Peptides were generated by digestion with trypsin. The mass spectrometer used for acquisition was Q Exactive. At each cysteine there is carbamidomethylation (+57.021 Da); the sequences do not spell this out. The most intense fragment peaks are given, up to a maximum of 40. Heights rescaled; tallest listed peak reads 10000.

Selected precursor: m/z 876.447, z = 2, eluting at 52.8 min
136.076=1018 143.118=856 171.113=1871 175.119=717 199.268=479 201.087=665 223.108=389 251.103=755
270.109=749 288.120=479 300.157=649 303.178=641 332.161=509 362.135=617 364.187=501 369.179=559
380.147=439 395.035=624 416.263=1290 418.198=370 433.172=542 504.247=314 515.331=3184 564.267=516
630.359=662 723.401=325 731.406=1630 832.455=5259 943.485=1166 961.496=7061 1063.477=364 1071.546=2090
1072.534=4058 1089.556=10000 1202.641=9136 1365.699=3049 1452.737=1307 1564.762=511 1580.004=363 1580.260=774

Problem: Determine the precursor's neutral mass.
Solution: The expression (m/z − 1.00728) × 2 evaluates to 1750.879 Da.

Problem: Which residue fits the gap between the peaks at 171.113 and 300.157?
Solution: The gap is 129.044, which matches glutamate (E), residue mass 129.043.

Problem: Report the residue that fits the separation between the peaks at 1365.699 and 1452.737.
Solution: The observed gap, 87.038, agrees with the residue mass of serine (S), 87.032.

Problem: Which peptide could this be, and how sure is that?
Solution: VAESYLQETTDVIQR [99%]

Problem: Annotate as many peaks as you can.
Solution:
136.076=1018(immonium Y) 143.118=856(a2) 171.113=1871(b2) 175.119=717(y1) 199.268=479(unassigned) 201.087=665(internal-AE) 223.108=389(internal-SY-CO) 251.103=755(internal-SY)
270.109=749(internal-AES-H2O) 288.120=479(internal-AES) 300.157=649(b3) 303.178=641(y2) 332.161=509(unassigned) 362.135=617(internal-ESY-H2O) 364.187=501(internal-SYL) 369.179=559(b4-H2O)
380.147=439(internal-ESY) 395.035=624(unassigned) 416.263=1290(y3) 418.198=370(unassigned) 433.172=542(unassigned) 504.247=314(unassigned) 515.331=3184(y4) 564.267=516(unassigned)
630.359=662(y5) 723.401=325(unassigned) 731.406=1630(y6) 832.455=5259(y7) 943.485=1166(y8-H2O) 961.496=7061(y8) 1063.477=364(unassigned) 1071.546=2090(y9-H2O)
1072.534=4058(y9-NH3) 1089.556=10000(y9) 1202.641=9136(y10) 1365.699=3049(y11) 1452.737=1307(y12) 1564.762=511(y13-NH3) 1580.004=363(unassigned) 1580.260=774(unassigned)

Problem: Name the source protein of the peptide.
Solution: Flagellar filament 33 kDa core protein (P21989, Treponema phagedenis), residues 75 to 89.

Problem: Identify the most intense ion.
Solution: The peak at m/z 1089.556 is the ion y9, which here means the last 9 residues (QETTDVIQR), charge 1+.